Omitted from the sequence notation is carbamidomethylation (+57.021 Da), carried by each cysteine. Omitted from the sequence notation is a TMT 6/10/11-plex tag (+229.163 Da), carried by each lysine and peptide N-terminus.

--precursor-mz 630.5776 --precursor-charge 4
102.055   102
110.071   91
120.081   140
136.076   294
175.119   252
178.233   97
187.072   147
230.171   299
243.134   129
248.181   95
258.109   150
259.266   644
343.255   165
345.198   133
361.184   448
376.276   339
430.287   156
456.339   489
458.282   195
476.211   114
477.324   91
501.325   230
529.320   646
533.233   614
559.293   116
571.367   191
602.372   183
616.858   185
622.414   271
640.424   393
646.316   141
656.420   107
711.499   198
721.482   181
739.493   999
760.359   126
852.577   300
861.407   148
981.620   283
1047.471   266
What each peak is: y1 = 175.12 | y3 = 361.18 | y4 = 476.21 | y5 = 533.23 | y6 = 646.32 | y7 = 760.36 | y8 = 861.41 | y10 = 1047.47 | b1 = 343.26 | b2 = 456.34 | b4 = 640.42 | b5 = 739.49 | b6 = 852.58 | b7 = 981.62 | b4-H2O = 622.41 | b5-H2O = 721.48 | a5 = 711.50 | int(GE) = 187.07 | int(LE) = 243.13 | int(EAG) = 258.11 | Imm-E = 102.06 | Imm-Y = 136.08 | intact tag = 230.17
Possible sequences:
1) LIPSVLEAGEAYGETNIGN[Deamidated]GER - 99%
Modified residues: deamidation on N19
Share of listed intensity explained: 64%
Cleavages seen: 14 of 21
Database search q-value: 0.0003
Precursor neutral mass: 2518.281 Da
Order not fixed by the main ion series: P3-S4, A8-Y12, G13-E14, G20-E21

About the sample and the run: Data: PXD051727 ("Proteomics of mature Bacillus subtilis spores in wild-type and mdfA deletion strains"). Species sampled: Bacillus subtilis PY79. Sample details: strain: PY79; material: mature spores; extract: high pH reversed-phase peptide fraction; fraction: 2. Protease: trypsin. MS instrument: Orbitrap Fusion.